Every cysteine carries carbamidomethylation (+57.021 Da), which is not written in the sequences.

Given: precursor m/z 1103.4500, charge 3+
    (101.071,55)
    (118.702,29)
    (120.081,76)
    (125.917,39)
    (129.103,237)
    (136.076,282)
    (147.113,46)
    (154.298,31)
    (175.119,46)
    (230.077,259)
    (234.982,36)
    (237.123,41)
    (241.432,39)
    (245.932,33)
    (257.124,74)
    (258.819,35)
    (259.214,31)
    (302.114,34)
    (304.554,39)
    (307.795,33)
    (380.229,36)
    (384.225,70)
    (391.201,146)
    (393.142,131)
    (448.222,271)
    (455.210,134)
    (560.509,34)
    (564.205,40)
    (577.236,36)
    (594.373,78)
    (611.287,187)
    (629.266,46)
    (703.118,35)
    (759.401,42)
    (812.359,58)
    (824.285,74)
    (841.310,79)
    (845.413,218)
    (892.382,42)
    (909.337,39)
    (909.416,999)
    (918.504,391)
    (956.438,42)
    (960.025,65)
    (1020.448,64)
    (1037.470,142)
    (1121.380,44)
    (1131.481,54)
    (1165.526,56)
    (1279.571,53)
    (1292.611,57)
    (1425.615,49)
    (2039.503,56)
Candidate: DNYGGGNYGSGNYNDFGNYNQQPSNYGPM(ox)K
Est. probability: 90%
PTMs: oxidation on M29
Monoisotopic mass: 3307.3173 Da
Explained intensity: 72%
Protein match: Heterogeneous nuclear ribonucleoproteins A2/B1 (HNRNPA2B1, P22626)
Residues: 288-317
Order not shown by the fragments: D1-N2, N7-Y8, G9-Y19, S24-N25, P28-M29
Marked peaks:
    (101.071,55) <imm. Q>
    (118.702,29) <n/a>
    (120.081,76) <imm. F>
    (125.917,39) <n/a>
    (129.103,237) <y1-H2O>
    (136.076,282) <imm. Y>
    (147.113,46) <y1>
    (154.298,31) <n/a>
    (175.119,46) <n/a>
    (230.077,259) <b2>
    (234.982,36) <n/a>
    (237.123,41) <n/a>
    (241.432,39) <n/a>
    (245.932,33) <n/a>
    (257.124,74) <int QQ>
    (258.819,35) <n/a>
    (259.214,31) <n/a>
    (302.114,34) <n/a>
    (304.554,39) <n/a>
    (307.795,33) <n/a>
    (380.229,36) <n/a>
    (384.225,70) <y4-CH4SO>
    (391.201,146) <y3>
    (393.142,131) <b3>
    (448.222,271) <y4>
    (455.210,134) <y8(2+)>
    (560.509,34) <n/a>
    (564.205,40) <b6>
    (577.236,36) <n/a>
    (594.373,78) <n/a>
    (611.287,187) <y5>
    (629.266,46) <n/a>
    (703.118,35) <n/a>
    (759.401,42) <n/a>
    (812.359,58) <y7>
    (824.285,74) <b8-NH3>
    (841.310,79) <b8>
    (845.413,218) <y8-CH4SO>
    (892.382,42) <y8-NH3>
    (909.337,39) <n/a>
    (909.416,999) <y8>
    (918.504,391) <n/a>
    (956.438,42) <n/a>
    (960.025,65) <n/a>
    (1020.448,64) <y9-NH3>
    (1037.470,142) <y9>
    (1121.380,44) <n/a>
    (1131.481,54) <n/a>
    (1165.526,56) <y10>
    (1279.571,53) <y11>
    (1292.611,57) <n/a>
    (1425.615,49) <y12-NH3>
    (2039.503,56) <n/a>

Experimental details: Sample organism: Homo sapiens. Conditions of this sample: strain: K562; material: nuclear fraction; extract: total protein; method: nanoLC-MS/MS Q Exactive Plus, data-dependent. For these spectra the fragmentation method was HCD.